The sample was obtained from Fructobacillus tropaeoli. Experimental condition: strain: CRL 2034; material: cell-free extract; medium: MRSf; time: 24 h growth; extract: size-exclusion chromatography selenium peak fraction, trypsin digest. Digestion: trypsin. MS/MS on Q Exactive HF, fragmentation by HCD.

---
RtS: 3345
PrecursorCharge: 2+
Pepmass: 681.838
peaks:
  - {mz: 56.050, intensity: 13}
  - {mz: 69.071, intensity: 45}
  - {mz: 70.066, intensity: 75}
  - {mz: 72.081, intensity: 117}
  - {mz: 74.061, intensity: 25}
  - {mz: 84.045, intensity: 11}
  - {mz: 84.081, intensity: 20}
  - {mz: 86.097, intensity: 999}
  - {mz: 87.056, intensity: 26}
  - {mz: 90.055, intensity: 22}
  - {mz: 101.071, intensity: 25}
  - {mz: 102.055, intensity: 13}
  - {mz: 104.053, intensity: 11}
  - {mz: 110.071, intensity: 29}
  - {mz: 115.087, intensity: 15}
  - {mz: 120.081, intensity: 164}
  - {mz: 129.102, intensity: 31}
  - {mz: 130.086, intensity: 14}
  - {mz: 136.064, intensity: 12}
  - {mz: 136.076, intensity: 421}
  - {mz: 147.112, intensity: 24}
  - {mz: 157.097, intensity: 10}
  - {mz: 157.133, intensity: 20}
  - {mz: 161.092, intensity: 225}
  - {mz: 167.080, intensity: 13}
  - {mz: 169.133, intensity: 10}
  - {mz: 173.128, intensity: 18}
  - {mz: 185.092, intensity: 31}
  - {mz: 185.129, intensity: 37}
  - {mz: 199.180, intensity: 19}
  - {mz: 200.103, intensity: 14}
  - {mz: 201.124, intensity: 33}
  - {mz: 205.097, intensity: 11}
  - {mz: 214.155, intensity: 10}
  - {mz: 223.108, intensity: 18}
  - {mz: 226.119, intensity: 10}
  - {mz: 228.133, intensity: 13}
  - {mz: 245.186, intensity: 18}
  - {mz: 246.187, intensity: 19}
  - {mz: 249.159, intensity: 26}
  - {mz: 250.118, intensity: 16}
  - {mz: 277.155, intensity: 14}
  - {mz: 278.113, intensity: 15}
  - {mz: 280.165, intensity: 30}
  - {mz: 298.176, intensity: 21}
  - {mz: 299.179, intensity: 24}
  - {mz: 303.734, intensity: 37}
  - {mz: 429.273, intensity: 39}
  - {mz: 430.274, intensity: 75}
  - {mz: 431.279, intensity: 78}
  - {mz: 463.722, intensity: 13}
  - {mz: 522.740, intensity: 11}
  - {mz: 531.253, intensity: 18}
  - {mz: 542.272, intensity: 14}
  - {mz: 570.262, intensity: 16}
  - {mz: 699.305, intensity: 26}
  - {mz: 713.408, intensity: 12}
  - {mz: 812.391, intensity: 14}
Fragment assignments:
y1: 90.055
y2: 161.092
b2: 205.097
b5: 570.262
b6: 699.305
b7: 812.391
b8^2: 463.722
a5: 542.272
IA-CO internal: 157.133
IA internal: 185.129
IN internal: 228.133
YI-CO internal: 249.159
NY-CO internal: 250.118
YI internal: 277.155
NY internal: 278.113
Imm-E-H2O: 84.045
Imm-L/I: 86.097
Imm-N: 87.056
Imm-E: 102.055
Imm-H: 110.071
Imm-F: 120.081
Imm-Y: 136.076
Hits:
  FGLDHEINYIAA - moderate, 70%
  something else - very weak, 30%
Observed mass: 1361.661 Da